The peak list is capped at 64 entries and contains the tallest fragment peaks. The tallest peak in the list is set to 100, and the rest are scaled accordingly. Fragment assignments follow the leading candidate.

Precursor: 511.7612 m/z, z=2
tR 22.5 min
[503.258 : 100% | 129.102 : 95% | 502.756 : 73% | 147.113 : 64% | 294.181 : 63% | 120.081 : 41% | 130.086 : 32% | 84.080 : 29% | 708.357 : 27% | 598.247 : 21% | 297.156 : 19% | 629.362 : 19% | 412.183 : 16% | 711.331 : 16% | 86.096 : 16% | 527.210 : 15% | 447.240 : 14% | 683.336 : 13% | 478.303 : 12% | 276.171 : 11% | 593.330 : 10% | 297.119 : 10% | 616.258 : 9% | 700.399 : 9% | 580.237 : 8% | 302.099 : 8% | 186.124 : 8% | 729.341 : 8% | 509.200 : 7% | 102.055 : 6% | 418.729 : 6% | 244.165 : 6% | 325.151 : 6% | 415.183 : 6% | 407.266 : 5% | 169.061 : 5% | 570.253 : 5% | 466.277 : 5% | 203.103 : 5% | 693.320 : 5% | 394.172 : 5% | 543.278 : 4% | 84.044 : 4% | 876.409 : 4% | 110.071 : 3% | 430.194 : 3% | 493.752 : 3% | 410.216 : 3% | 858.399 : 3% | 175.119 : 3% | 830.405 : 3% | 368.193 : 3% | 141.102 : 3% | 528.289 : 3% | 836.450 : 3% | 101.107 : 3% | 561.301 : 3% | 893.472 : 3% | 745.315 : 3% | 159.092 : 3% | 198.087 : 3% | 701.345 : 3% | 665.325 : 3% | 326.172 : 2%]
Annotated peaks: imm E-H2O = 84.04 | imm K-NH3 = 84.08 | imm L/I = 86.10 | imm K = 101.11 | a1 = 102.06 | imm F = 120.08 | y1-H2O = 129.10 | y1-NH3 = 130.09 | y1 = 147.11 | b2-H2O = 169.06 | GK internal = 186.12 | y2-H2O = 276.17 | y2 = 294.18 | b3-H2O = 297.16 | DDA internal = 302.10 | y3 = 407.27 | y7-NH3++ = 410.22 | b4-H2O = 412.18 | DDAI internal = 415.18 | y7++ = 418.73 | b4 = 430.19 | y8++ = 447.24 | y4 = 478.30 | parent-H2O++ = 502.76 | b5-H2O = 527.21 | y5 = 593.33 | b6-H2O = 598.25 | b6 = 616.26 | a7 = 701.35 | y6 = 708.36 | b7-H2O = 711.33 | b7 = 729.34 | y7 = 836.45 | b8-H2O = 858.40 | b8 = 876.41 | y8 = 893.47
Candidate: EGKDDAIFK
P(correct): 0.99
Runners-up: nothing close
PTMs: none | Bonds covered: 8 of 8 | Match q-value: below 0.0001

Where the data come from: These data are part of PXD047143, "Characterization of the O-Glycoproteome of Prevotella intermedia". The sample originates from Prevotella intermedia ATCC 25611 = DSM 20706. Proteins were proteolysed with trypsin. Run on Orbitrap Fusion Lumos.